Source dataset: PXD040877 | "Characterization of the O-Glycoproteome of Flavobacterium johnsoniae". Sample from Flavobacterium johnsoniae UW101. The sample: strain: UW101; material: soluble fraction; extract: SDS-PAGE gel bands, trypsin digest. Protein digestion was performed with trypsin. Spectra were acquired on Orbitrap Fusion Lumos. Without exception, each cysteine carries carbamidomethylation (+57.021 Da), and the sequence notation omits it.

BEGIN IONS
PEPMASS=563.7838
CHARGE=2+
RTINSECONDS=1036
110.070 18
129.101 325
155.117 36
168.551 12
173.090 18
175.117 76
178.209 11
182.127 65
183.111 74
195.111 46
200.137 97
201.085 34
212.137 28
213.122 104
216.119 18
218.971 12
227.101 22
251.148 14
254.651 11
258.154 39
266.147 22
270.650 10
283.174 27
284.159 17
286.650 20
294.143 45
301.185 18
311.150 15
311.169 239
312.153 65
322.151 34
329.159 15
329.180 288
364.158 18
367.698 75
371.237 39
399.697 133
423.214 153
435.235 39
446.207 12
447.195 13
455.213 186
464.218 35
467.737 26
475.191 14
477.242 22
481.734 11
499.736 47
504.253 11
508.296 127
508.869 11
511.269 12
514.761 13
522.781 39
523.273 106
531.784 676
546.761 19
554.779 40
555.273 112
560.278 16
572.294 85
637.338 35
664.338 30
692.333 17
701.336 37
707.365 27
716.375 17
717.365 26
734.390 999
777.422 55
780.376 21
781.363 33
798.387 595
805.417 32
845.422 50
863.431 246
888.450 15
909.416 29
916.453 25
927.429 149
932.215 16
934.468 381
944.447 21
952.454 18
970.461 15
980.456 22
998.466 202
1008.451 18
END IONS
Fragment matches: 175.117 is y1 +R | 322.151 is y2 +M(ox) | 435.235 is y3 +I | 572.294 is y4 +H | 286.650 is y4 2+ | 701.336 is y5 +E | 798.387 is y6 +P | 399.697 is y6 2+ | 927.429 is y7 +E | 464.218 is y7 2+ | 998.466 is y8 +A | 499.736 is y8 2+ | 200.137 is b2 +KA | 329.180 is b3 +E | 555.273 is b5 +PE | 692.333 is b6 +H | 805.417 is b7 +I | 952.454 is b8 +M(ox) | 258.154 is y2-CH4SO | 371.237 is y3-CH4SO | 508.296 is y4-CH4SO | 254.651 is y4-CH4SO 2+ | 637.338 is y5-CH4SO | 734.390 is y6-CH4SO | 780.376 is y6-H2O | 781.363 is y6-NH3 | 367.698 is y6-CH4SO 2+ | 863.431 is y7-CH4SO | 909.416 is y7-H2O | 455.213 is y7-H2O 2+ | 934.468 is y8-CH4SO | 980.456 is y8-H2O | 467.737 is y8-CH4SO 2+ | 182.127 is b2-H2O | 183.111 is b2-NH3 | 311.169 is b3-H2O | 312.153 is b3-NH3 | 888.450 is b8-CH4SO | 301.185 is a3 | 664.338 is a6 | 777.422 is a7 | 531.784 is precursor-CH4SO 2+ | 554.779 is precursor-H2O 2+ | 364.158 is PEH internal | 477.242 is PEHI internal | 110.070 is H immonium
Interpretation: KAEPEHIM(ox)R
P(correct): 99%
Modifications: oxidation on M8
Formula: C47H79N15O15S
Theoretical neutral mass: 1125.5601 Da
Mass error: -6.2 ppm
Explained intensity: 79%
Bond coverage: 8 of 8
Protein's organism: Flavobacterium johnsoniae
Measured neutral mass: 1125.553 Da
Stretches of unproven order: none